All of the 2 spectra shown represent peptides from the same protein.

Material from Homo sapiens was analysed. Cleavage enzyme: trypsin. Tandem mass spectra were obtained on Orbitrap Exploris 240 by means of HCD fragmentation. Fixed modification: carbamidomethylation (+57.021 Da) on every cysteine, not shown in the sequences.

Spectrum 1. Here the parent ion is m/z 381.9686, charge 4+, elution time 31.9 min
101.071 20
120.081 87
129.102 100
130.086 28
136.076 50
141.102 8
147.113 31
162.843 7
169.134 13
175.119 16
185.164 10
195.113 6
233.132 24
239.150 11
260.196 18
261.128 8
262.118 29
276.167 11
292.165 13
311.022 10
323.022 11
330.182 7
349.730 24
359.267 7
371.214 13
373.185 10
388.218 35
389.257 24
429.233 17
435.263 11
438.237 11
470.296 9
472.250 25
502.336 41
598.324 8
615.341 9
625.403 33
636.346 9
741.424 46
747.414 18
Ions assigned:
147.11 y1 +K
260.20 y2 +L
359.27 y3 +V
472.25 b4
747.41 b6 +FK
438.24 b7 2+ +Q
129.10 y1-H2O
130.09 y1-NH3
470.30 y4-NH3
239.15 b2-NH3
120.08 b2-NH3 2+
429.23 b7-H2O 2+
373.19 internal RTD
101.07 imm. Q
136.08 imm. Y
Matches:
#1 VRTDFKQYQVLK - 99%

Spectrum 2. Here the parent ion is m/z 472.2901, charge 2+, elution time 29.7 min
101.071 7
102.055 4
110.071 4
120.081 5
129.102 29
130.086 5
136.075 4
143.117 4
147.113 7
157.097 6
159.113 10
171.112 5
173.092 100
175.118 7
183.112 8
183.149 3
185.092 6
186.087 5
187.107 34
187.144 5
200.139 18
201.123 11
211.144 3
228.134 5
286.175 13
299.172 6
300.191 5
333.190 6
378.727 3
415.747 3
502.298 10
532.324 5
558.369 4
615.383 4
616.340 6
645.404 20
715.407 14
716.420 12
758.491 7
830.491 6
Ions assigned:
147.11 y1 +K
333.19 y2 +W
532.32 y4 +AK
645.40 y5 +L
830.49 y7 +GQ
415.75 y7 2+
171.11 b2 +LG
299.17 b3 +Q
129.10 y1-H2O
130.09 y1-NH3
378.73 y6-NH3 2+
143.12 a2
101.07 imm. Q
Matches:
#1 LGQLAKWK - 99%

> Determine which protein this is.
Pre-mRNA-processing-splicing factor 8 (PRPF8, Q6P2Q9).